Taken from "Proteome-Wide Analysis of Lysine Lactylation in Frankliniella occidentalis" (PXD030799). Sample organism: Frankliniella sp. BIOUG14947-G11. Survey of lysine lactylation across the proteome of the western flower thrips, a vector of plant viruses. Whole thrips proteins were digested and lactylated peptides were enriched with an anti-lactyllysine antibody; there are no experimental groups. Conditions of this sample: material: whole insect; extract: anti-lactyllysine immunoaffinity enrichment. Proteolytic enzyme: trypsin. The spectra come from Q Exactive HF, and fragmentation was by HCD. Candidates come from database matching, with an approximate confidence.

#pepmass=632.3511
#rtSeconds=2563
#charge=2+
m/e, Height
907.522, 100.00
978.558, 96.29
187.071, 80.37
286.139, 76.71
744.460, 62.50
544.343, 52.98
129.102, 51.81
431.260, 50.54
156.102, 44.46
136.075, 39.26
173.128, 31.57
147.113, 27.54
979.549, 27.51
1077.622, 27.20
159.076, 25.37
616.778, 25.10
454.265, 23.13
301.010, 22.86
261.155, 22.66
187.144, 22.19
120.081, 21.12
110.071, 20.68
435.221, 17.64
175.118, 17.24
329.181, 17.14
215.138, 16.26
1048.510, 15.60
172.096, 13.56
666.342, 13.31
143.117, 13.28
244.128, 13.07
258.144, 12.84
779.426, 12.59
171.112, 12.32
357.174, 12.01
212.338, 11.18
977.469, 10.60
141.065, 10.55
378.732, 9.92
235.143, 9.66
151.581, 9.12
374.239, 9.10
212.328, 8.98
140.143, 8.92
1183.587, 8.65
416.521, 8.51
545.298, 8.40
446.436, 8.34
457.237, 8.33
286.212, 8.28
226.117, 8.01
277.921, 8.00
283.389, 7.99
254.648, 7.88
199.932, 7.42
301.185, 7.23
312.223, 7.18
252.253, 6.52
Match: GEVAYK(+72.02)LGLNK
Certainty: 0.90
Close rivals: none found
Modifications: lactylation on K6
Precursor error: +0.5 ppm
Protein match: Cathepsin L (LOC113204606, A0A6J1S321)
Residues: 68-78
Measured neutral mass: 1262.688 Da
Stretches of unproven order: G1-E2
Identified fragments: 129.102 = y1-H2O, 136.075 = imm. Y, 143.117 = VA-CO internal, 147.113 = y1, 159.076 = a2, 171.112 = VA internal, 187.071 = b2, 244.128 = y2-NH3, 258.144 = a3, 261.155 = y2, 286.139 = b3, 329.181 = a4, 357.174 = b4, 374.239 = y3, 431.260 = y4, 435.221 = AYK(+72.02) internal, 454.265 = y7 2+, 544.343 = y5, 744.460 = y6, 907.522 = y7, 978.558 = y8, 1077.622 = y9